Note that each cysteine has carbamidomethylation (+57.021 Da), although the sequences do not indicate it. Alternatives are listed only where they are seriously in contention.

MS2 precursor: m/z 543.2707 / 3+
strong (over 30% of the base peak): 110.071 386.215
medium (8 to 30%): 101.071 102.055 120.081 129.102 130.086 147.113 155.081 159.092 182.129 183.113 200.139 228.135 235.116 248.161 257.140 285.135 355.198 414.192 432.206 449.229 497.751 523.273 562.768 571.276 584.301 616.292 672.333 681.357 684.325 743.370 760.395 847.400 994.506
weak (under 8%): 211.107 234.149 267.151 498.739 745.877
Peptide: HFFTTPHQQQQTK [0.99]
PTMs: none
Formula: C73H106N22O21
Precursor mass error: -0.0 ppm
Taxon: Saccharomyces cerevisiae
Stretches of unproven order: none
Matched peaks: y1 at 147.11, y2 at 248.16, y6 at 760.40, y7++ at 449.23, y8 at 994.51, y8++ at 497.75, y11++ at 672.33, y12++ at 745.88, b2 at 285.14, b3 at 432.21, b8++ at 498.74, b9++ at 562.77, y1-H2O at 129.10, y1-NH3 at 130.09, y6-NH3 at 743.37, b3-H2O at 414.19, b5-H2O at 616.29, a2 at 257.14, Q immonium at 101.07, H immonium at 110.07, F immonium at 120.08

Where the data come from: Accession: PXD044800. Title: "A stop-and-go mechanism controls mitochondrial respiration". Sample from Saccharomyces cerevisiae. Recorded for this sample: material: mitochondria. Proteins were subjected to digestion with trypsin. These spectra were measured on Orbitrap Exploris 480.